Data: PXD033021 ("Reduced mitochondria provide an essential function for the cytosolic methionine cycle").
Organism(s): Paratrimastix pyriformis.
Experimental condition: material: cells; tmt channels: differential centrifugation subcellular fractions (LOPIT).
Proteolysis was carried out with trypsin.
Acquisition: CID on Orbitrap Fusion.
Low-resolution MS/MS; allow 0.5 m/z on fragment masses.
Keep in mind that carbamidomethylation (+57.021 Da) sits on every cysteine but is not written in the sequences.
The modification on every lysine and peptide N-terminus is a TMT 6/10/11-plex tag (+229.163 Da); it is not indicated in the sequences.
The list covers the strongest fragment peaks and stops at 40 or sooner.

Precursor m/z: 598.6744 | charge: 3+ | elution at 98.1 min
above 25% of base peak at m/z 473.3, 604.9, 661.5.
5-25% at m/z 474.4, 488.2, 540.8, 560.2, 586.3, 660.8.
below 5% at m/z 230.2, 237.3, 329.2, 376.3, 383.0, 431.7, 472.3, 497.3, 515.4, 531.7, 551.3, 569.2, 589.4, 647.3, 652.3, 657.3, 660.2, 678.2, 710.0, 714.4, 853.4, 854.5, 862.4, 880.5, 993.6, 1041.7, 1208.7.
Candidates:
#1 SMTETTLSGAIPK (99%)
Elemental formula: C72[13C]8H138N16[15N]2O25S; Matched intensity: 90%; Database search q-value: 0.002; Taxon: Paratrimastix pyriformis; Precursor neutral mass: 1793.001 Da; Order taken from the database: S1-T6
Annotation: 376.3 is y1, 473.3 is y2, 586.3 is y3, 714.4 is y5, 880.5 is b6, 993.6 is b7, 497.3 is b7++, 540.8 is b8++, 569.2 is b9++, 1208.7 is b10, 604.9 is b10++, 661.5 is b11++, 488.2 is b7-H2O++, 531.7 is b8-H2O++, 560.2 is b9-H2O++, 652.3 is b11-H2O++, 474.4 is y2 iso1